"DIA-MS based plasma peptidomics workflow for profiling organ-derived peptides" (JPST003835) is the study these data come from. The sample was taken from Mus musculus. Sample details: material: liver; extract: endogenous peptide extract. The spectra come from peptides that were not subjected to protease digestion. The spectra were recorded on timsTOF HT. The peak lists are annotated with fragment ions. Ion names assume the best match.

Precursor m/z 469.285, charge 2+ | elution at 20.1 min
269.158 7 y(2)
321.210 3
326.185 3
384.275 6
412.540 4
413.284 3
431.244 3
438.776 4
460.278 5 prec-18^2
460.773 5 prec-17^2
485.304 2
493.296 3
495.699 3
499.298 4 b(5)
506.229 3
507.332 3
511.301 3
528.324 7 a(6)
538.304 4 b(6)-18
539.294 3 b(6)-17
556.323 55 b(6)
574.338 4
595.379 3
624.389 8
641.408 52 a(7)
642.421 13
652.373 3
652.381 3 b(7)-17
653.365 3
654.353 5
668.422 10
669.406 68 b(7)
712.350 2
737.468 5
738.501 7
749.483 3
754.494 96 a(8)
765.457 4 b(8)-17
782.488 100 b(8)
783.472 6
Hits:
1) RAALSGLLH	98%
Mods: none | Molecular formula: C41H72N14O11 | Calculated monoisotopic mass: 936.5505 Da | Intensity explained: 79% | Bonds covered: 4 of 8 | Organism: Mus musculus | Measured neutral mass: 936.555 Da | Order not fixed by the main ion series: R1-S5